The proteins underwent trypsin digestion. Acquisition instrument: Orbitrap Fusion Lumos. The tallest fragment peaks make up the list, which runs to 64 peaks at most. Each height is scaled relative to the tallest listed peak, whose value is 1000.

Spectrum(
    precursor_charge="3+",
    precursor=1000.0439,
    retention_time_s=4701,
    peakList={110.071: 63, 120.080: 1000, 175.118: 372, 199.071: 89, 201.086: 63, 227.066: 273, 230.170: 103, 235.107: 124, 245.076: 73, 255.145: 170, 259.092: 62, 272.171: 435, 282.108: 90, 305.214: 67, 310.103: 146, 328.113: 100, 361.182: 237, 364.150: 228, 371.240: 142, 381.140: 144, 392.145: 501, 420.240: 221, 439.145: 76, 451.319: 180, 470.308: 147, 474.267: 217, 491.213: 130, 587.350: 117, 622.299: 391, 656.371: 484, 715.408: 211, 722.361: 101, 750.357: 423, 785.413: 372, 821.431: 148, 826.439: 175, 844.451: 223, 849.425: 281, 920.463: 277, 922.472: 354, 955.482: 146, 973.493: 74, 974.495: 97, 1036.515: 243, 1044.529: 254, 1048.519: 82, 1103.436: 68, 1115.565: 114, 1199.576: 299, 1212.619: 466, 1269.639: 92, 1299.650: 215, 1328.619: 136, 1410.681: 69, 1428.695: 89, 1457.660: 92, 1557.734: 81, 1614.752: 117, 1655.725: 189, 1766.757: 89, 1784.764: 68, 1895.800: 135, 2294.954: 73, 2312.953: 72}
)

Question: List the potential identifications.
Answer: [Acetyl]-SDFVES[Phospho]EAEES[Phospho]EEEYNHEGEVVPR
Match confidence: very strong, 99%
Could also be: none in contention

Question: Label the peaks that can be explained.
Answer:
ion	m/z
y1	175.118
y2	272.171
y3	371.240
y4	470.308
y6	656.371
y7	785.413
y8	922.472
y9	1036.515
y10	1199.576
y11	1328.619
y12	1457.660
b2	245.076
b3	392.145
b4	491.213
y2-NH3	255.145
y14-H3PO4	1655.725
y15-H3PO4	1784.764
b2-H2O	227.066
a3	364.150
int(EA)	201.086
int(EE)	259.092
H immonium	110.071
F immonium	120.080